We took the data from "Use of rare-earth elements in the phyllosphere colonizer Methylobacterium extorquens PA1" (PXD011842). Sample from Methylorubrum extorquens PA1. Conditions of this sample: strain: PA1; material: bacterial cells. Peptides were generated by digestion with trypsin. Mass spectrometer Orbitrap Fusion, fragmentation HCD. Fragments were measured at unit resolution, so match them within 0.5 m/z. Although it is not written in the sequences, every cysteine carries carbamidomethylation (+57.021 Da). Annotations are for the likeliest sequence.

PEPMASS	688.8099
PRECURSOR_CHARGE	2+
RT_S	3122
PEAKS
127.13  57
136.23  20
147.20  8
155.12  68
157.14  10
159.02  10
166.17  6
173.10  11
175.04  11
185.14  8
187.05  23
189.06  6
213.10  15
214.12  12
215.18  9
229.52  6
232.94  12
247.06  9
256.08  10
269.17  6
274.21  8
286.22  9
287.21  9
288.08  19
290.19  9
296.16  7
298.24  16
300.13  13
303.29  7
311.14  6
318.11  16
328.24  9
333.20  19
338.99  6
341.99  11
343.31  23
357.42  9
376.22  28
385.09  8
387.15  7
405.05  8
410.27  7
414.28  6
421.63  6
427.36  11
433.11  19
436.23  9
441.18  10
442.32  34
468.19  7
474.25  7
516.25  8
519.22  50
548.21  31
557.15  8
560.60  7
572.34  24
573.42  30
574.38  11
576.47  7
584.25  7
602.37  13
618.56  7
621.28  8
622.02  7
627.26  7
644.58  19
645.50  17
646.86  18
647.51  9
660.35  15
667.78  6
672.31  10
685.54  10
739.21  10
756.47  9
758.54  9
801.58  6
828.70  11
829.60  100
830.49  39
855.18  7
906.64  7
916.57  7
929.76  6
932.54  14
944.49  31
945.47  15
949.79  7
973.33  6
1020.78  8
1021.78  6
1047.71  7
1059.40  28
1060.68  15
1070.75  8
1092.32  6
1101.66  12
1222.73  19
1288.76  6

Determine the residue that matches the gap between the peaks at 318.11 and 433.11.
The match is aspartate (D): gap 115.00, residue mass 115.03.

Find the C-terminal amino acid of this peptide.
Residue: lysine (K).

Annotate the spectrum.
{"y1 +K": 147.20, "y2 +W": 333.20, "y4 +GE": 519.22, "y7 +PNV": 829.60, "y8 +D": 944.49, "y9 +D": 1059.40, "y11++ +PY": 660.35, "b2 +GP": 155.12, "b3 +Y": 318.11, "b4 +D": 433.11, "b5 +D": 548.21, "b3-H2O": 300.13, "b6-H2O": 627.26, "a2": 127.13, "a3": 290.19, "immonium Y": 136.23, "immonium W": 159.02, "y7 iso1": 830.49, "y8 iso1": 945.47}

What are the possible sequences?
#1 GPYDDPNVGEWK (prob. 99%)